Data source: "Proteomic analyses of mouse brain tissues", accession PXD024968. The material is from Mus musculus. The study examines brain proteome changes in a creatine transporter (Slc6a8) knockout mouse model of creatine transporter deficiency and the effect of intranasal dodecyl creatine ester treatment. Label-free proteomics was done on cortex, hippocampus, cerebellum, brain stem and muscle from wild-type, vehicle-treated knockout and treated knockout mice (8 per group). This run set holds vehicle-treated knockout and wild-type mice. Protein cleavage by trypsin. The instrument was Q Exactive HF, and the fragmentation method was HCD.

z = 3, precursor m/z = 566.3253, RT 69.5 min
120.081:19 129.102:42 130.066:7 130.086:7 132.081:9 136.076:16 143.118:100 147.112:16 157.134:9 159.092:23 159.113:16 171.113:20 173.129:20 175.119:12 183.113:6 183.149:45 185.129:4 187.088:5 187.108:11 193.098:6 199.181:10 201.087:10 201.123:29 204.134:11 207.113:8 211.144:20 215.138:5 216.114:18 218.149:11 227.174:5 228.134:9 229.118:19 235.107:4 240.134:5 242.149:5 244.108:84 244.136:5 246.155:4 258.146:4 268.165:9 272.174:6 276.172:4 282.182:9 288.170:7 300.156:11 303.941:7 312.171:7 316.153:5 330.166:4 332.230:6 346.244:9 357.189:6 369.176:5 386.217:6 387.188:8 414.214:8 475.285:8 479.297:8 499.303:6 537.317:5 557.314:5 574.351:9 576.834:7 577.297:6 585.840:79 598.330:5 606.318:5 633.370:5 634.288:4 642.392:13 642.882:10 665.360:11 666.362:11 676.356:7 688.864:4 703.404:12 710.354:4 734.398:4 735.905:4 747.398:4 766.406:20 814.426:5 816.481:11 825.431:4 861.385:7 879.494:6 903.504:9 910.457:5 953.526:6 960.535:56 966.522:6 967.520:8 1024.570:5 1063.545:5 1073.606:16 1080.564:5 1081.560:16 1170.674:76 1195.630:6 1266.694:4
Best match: GIGWIPIGSLEVEKAK (secure)
Calculated monoisotopic mass: 1695.9560 Da; Explained intensity: 61%; Measured neutral mass: 1695.954 Da; Order not shown by the fragments: G1-I2
Marked peaks:
147.112	y1 +K
218.149	y2 +A
346.244	y3 +K
475.285	y4 +E
574.351	y5 +V
703.404	y6 +E
816.481	y7 +L
903.504	y8 +S
960.535	y9 +G
1073.606	y10 +I
537.317	y10++
1170.674	y11 +P
585.840	y11++
171.113	b2 +GI
228.134	b3 +G
414.214	b4 +W
129.102	y1-H2O
130.086	y1-NH3
201.123	y2-NH3
576.834	y11-H2O++
633.370	y12-H2O++
143.118	a2
386.217	a4
183.149	int(IP-CO)
211.144	int(IP)
216.114	int(GW-CO)
229.118	int(EV)
240.134	int(EK-H2O)
244.108	int(GW)
258.146	int(EK)
268.165	int(PIG)
330.166	int(SLE)
357.189	int(IGW)
387.188	int(GSLE)
159.092	immonium W
Probably co-isolated: LSVEALNSLTGEFKGK, charge 3, m/z 564.98; its peaks: y2 204.134, y3 332.230, y4 479.297, y6 665.360, y7 766.406, b8 814.426, y8 879.494, y9 966.522, y10 1080.564